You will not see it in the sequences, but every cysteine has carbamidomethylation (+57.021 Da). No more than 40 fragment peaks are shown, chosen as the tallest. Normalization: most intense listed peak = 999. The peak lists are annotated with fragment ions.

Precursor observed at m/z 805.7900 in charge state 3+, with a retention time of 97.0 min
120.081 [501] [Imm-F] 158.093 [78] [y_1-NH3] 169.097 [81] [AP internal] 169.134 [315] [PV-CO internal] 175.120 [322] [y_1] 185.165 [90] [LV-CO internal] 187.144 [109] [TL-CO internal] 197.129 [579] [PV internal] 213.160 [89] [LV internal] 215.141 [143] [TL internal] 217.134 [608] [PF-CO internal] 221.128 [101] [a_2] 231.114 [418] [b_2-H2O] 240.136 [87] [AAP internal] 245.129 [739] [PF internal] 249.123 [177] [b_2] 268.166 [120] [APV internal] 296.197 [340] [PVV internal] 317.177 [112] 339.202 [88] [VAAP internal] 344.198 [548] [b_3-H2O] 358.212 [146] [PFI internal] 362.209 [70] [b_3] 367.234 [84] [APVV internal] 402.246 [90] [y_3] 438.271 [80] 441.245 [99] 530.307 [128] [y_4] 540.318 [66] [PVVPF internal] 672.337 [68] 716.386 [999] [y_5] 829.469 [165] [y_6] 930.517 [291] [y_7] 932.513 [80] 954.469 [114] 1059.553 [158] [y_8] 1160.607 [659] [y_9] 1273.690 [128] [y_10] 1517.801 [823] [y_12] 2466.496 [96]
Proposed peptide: FTLVAAPVVPFITETIWQNLR, almost certain
PTMs: none
Formula: C116H179N27O29
Calculated mass: 2414.3362 Da
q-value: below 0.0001
Residues whose order the peaks leave open: F1-T2, V4-V9, P10-F11, N19-L20

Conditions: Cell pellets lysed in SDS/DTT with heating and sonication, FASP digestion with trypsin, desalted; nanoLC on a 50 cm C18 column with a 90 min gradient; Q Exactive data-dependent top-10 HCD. Sample details: material: cell pellet. Proteolytic enzyme: trypsin. The instrument used was Q Exactive.